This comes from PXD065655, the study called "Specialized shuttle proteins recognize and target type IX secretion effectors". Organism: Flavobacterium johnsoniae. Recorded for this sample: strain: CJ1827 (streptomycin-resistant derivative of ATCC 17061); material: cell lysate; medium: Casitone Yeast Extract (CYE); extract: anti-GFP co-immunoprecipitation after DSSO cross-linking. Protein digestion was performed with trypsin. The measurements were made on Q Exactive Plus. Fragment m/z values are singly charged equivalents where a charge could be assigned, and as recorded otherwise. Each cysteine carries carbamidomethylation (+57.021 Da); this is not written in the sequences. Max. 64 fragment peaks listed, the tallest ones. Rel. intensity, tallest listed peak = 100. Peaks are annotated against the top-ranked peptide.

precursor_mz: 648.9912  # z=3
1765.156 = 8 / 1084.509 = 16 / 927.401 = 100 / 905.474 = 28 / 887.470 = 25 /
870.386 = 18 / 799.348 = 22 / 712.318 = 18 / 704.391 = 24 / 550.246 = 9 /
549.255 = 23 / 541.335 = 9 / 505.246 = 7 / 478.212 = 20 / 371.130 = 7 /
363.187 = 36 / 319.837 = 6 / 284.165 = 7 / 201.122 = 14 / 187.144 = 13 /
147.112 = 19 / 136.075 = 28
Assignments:
m/z 147.112: y1 +K
m/z 363.187: y3 +TD
m/z 478.212: y4 +N(deam)
m/z 549.255: y5 +A
m/z 712.318: y6 +Y
m/z 799.348: y7 +S
m/z 870.386: y8 +A
m/z 927.401: y9 +G
m/z 541.335: b5
m/z 704.391: b6 +Y
m/z 905.474: b8 +NS
m/z 887.470: b8-H2O
m/z 201.122: internal SI
m/z 136.075: immonium Y
Plausible peptides:
1) KIVEAYNSIGASYAN(deam)TDK (prob. 98%)
Modified residues: deamidation on N15 | Share of listed intensity explained: 84% | Cleavages seen: 11 of 17 | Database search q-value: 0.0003 | Protein: Tetratricopeptide repeat-containing protein (SAMN05444388_1117, A0A1M5T6F1) | Protein positions: 511-528 | Protein's organism: Flavobacterium johnsoniae | Precursor neutral mass: 1943.952 Da | Order not fixed by the main ion series: K1-A5, N7-S8, T16-D17